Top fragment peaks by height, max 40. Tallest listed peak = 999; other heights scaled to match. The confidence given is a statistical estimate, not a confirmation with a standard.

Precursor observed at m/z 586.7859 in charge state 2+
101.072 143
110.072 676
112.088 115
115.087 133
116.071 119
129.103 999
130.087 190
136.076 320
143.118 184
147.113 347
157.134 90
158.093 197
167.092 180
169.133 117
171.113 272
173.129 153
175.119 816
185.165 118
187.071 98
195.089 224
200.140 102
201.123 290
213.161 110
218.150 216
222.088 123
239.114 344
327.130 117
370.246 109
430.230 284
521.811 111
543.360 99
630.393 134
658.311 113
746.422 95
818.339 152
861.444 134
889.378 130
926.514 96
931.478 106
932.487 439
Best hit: IGLAC(+57.02)NNPDAK
Assignment confidence: 0.90
Modifications: carbamidomethylation on C5; Error: -7.1 ppm; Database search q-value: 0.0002; Protein: Paired amphipathic helix protein Sin3a (NCU02578, V5IRH1); Neutral mass: 1171.557 Da; Residues the ladder does not order: I1-G2, P8-D9
Annotated peaks:
129.103,y1-18
130.087,y1-17
143.118,a2
147.113,y1
171.113,b2
200.140,y2-18
201.123,y2-17
218.150,y2
327.130,internal NPD
430.230,y4
658.311,y6
818.339,y7
889.378,y8

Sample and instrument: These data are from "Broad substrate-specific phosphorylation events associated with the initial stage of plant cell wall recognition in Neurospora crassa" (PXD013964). Origin (species): Neurospora crassa. Conditions of this sample: strain: FGSC 2489; genotype: wild type; medium: Vogel's salts, pre-grown on 2% sucrose; treatment: D-galacturonic acid + L-rhamnose; dose: 1 mM each; time: 2 minute. Digestion: trypsin. The data come from Q Exactive.